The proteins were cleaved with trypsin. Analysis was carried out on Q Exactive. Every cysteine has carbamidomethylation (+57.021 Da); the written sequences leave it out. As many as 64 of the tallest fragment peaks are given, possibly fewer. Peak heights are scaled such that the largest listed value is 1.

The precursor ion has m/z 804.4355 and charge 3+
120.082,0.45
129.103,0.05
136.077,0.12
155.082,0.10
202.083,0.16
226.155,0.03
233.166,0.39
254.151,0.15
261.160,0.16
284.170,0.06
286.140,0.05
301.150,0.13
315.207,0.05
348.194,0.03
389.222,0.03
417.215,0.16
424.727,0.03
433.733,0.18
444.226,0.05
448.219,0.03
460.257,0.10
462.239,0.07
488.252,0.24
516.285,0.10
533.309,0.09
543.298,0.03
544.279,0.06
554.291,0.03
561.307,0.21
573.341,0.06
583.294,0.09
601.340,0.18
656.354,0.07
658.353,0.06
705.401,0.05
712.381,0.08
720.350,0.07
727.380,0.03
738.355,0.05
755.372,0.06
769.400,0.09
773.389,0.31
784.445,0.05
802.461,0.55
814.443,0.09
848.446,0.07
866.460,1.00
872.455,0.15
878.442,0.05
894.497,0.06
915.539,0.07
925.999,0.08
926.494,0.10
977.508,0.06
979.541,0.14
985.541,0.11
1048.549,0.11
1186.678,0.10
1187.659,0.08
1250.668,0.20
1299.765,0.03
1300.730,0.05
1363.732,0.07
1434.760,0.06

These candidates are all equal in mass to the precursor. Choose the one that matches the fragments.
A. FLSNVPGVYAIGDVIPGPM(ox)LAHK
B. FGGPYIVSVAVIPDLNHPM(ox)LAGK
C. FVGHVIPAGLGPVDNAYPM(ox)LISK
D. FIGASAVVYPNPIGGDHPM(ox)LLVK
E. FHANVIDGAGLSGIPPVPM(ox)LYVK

A - FLSNVPGVYAIGDVIPGPM(ox)LAHK. Compare the matched b and y ions: 18 for A, 2 for B, 0 for C, 2 for D and 0 for E.

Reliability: confident
Identified fragments: Imm-F (120.082), y1-H2O+ (129.103), Imm-Y (136.077), int. PG (155.082), int. SN (202.083), a2+ (233.166), int. VPG (254.151), b2+ (261.160), y2+ (284.170), int. IGD (286.140), int. SNV (301.150), b3+ (348.194), int. PGVY (417.215), y8++ (433.733), b4-H2O+ (444.226), b4+ (462.239), int. PGVYA (488.252), a5+ (533.309), b5-H2O+ (543.298), b5-NH3+ (544.279), b5+ (561.307), int. PGPM(ox)LA (583.294), b6+ (658.353), y7-CH4SO+ (705.401), y6+ (712.381), y7+ (769.400), y8-CH4SO+ (802.461), b8+ (814.443), y8+ (866.460), y9-CH4SO+ (915.539), y18++ (925.999), y18++ isotope (926.494), b9+ (977.508), y9+ (979.541), b10+ (1048.549), y12+ (1250.668), y13+ (1363.732), y14+ (1434.760)